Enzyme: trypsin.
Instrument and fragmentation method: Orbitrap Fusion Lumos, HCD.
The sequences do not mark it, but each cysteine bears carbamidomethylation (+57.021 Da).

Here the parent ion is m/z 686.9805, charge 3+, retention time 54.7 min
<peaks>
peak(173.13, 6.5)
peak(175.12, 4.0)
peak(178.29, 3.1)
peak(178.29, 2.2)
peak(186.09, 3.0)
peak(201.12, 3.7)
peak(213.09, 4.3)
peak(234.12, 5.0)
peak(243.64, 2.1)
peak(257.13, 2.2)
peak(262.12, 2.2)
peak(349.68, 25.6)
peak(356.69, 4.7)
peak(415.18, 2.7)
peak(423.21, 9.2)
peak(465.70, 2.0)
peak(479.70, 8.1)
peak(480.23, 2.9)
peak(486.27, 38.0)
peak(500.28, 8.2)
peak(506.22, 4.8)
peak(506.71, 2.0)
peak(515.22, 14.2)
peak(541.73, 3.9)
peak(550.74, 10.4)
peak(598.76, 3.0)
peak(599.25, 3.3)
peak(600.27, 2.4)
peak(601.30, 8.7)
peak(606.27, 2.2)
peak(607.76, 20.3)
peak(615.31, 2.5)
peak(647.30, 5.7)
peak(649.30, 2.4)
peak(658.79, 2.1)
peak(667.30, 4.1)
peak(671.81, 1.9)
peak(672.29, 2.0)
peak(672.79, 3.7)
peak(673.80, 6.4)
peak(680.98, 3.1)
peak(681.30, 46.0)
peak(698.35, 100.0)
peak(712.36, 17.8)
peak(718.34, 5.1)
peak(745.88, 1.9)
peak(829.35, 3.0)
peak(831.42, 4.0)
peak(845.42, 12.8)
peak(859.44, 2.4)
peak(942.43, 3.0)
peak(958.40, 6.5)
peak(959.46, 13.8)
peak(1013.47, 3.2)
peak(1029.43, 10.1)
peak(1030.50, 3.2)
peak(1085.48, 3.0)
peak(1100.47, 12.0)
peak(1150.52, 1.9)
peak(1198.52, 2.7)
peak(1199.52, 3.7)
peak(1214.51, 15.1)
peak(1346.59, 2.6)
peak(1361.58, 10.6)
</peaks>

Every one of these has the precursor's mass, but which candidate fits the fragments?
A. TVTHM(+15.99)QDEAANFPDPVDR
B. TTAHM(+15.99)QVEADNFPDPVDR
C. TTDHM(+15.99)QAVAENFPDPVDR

Result: A, TVTHM(+15.99)QDEAANFPDPVDR. Looking at matched b and y ions, we get 24 for A, 16 for B and 16 for C.

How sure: 99%
What each peak is:
175.12  y1+
486.27  y4+
243.64  y4++
601.30  y5+
698.35  y6+
349.68  y6++
845.42  y7+
423.21  y7++
959.46  y8+
480.23  y8++
1030.50  y9+
201.12  b2+
829.35  b7+
415.18  b7++
958.40  b8+
479.70  b8++
1029.43  b9+
515.22  b9++
1100.47  b10+
550.74  b10++
1214.51  b11+
607.76  b11++
1361.58  b12+
681.30  b12++
942.43  y8-NH3+
1013.47  y9-NH3+
506.22  b9-H2O++
506.71  b9-NH3++
541.73  b10-H2O++
1150.52  b11-CH4SO+
598.76  b11-H2O++
599.25  b11-NH3++
672.29  b12-H2O++
672.79  b12-NH3++
173.13  a2+
680.98  parent-H2O+++
186.09  internal-AN
213.09  internal-PD
234.12  internal-NF-CO
257.13  internal-AAN
262.12  internal-NF